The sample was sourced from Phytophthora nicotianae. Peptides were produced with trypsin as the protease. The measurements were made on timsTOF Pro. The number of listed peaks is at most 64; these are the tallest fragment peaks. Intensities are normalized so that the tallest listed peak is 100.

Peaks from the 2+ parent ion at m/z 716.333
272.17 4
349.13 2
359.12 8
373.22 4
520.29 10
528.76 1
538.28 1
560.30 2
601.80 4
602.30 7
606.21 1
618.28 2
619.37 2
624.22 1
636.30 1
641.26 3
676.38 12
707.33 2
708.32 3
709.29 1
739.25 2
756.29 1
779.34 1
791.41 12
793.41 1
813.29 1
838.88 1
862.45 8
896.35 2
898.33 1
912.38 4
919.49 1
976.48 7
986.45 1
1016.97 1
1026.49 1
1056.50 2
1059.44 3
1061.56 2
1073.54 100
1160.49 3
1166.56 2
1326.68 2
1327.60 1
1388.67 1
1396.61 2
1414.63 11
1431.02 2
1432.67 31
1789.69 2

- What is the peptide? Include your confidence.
  DNEPNADGVFTPR (99%)

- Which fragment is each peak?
  272.17 = y(2); 373.22 = y(3); 520.29 = y(4); 676.38 = y(6); 791.41 = y(7); 862.45 = y(8); 976.48 = y(9); 1073.54 = y(10); 601.80 = y(11)++; 359.12 = b(3); 641.26 = b(6); 756.29 = b(7); 813.29 = b(8); 912.38 = b(9); 1059.44 = b(10); 1160.49 = b(11); 1056.50 = y(10)-NH3; 528.76 = y(10)-NH3++; 624.22 = b(6)-NH3; 739.25 = b(7)-NH3; 707.33 = p-H2O++

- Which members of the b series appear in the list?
  b3, b6, b7, b8, b9, b10 and b11.

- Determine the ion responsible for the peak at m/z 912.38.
  The m/z 912.38 peak is b(9), meaning the first 9 residues (DNEPNADGV), charge 1+.

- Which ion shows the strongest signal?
  m/z 1073.54 is assigned as y(10), that is, the last 10 residues (PNADGVFTPR), charge 1+.

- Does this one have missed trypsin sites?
  Count: 0.